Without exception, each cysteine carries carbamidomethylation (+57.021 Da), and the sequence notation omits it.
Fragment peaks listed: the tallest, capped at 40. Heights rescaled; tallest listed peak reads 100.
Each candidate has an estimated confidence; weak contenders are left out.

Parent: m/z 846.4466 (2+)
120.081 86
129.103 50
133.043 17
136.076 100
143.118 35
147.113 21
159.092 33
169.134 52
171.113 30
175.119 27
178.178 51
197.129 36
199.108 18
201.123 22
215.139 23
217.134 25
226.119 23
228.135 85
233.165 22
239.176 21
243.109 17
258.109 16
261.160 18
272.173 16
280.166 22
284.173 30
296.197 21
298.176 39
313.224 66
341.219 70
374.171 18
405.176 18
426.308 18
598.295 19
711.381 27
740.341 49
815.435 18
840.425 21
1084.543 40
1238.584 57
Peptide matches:
1. GIGLIPTVNSPGHMDAI - medium, 80%
Neutral mass: 1690.879 Da
Interpreted peaks: 143.118 a2 | 171.113 b2 | 228.135 b3 | 280.166 internal-PTV-H2O | 298.176 internal-PTV | 313.224 a4 | 341.219 b4 | 740.341 y7 | 1238.584 y12

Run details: Digestion: trypsin. MS/MS on Orbitrap Fusion Lumos, fragmentation by HCD.